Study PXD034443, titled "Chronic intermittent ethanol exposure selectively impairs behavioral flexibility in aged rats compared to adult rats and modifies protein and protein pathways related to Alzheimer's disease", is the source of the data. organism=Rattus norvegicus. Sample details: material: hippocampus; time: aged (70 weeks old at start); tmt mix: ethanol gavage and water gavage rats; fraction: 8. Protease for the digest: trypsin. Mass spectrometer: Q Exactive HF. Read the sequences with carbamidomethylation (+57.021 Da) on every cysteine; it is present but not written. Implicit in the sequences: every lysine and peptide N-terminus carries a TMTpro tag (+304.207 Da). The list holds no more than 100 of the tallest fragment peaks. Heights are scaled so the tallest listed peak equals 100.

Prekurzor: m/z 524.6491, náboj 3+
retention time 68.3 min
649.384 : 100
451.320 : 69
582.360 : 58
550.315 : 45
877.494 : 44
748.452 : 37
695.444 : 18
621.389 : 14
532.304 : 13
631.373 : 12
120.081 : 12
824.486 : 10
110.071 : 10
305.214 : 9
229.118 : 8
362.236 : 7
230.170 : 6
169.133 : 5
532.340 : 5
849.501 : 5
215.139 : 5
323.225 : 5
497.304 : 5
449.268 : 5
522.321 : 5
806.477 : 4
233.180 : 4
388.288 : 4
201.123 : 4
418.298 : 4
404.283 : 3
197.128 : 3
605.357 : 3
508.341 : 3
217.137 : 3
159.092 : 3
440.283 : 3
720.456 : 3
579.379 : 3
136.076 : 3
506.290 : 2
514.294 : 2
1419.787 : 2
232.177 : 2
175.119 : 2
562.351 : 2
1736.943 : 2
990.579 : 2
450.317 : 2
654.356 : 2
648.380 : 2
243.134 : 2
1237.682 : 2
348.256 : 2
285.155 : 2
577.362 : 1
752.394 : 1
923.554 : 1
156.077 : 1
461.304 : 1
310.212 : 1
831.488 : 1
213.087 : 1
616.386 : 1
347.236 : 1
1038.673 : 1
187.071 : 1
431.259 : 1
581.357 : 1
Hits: {"GSTVVELMK": 0.99}
Modified residues: only the fixed ones | Calculated mass: 1570.9250 Da | Mass error: +0.3 ppm | Intensity explained: 79% | Cleavages seen: 8 of 8 | Organism: Rattus norvegicus | Precursor neutral mass: 1570.925 Da
Ions assigned: 201.123 -> internal TV | 215.139 -> internal EL-CO | 229.118 -> internal VE | 243.134 -> internal EL | 305.214 -> tag ion | 362.236 -> b1 | 431.259 -> b2-H2O | 449.268 -> b2 | 451.320 -> y1 | 522.321 -> a3 | 532.304 -> b3-H2O | 550.315 -> b3 | 582.360 -> y2 | 621.389 -> a4 | 631.373 -> b4-H2O | 649.384 -> b4 | 695.444 -> y3 | 720.456 -> a5 | 748.452 -> b5 | 806.477 -> y4-H2O | 824.486 -> y4 | 849.501 -> a6 | 877.494 -> b6 | 923.554 -> y5 | 990.579 -> b7